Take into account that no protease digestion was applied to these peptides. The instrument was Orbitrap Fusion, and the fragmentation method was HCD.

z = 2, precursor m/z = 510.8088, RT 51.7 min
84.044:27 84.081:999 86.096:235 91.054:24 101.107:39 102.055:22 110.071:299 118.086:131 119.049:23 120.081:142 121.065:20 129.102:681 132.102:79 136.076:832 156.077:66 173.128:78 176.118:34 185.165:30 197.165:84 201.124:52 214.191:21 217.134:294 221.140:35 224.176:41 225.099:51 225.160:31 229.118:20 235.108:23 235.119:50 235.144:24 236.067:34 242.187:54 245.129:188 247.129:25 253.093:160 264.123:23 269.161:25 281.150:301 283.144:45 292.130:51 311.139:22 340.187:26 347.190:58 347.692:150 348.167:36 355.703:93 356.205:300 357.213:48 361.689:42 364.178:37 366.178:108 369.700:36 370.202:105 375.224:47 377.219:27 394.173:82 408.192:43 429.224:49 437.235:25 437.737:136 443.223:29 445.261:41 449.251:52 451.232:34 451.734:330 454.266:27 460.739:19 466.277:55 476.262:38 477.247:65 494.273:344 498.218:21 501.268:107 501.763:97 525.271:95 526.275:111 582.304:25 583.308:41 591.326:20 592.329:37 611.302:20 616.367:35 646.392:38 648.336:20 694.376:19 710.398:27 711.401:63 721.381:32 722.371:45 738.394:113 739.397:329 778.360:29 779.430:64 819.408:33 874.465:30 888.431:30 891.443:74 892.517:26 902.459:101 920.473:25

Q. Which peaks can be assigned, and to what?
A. {"y1 +L": 132.10, "y2 +D": 247.13, "y3 +K": 375.22, "y6 +AGL": 616.37, "y7 +Y": 779.43, "y8 +L": 892.52, "b2 +KL": 242.19, "b6": 646.39, "b8++ +KD": 445.26, "y2-H2O": 229.12, "y3-H2O": 357.21, "b2-H2O": 224.18, "b2-NH3": 225.16, "a1": 101.11, "a2": 214.19, "immonium K-NH3": 84.08, "immonium L/I": 86.10, "immonium Y": 136.08}

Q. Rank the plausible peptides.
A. KLYAGLKDL
Conf.: 99%
Likely interfering peptide: KLDHPFYV, charge 2, m/z 509.77; its peaks: y1 118.09, y2 281.15, b4 494.27, y4 525.27, b5 591.33, b6 738.39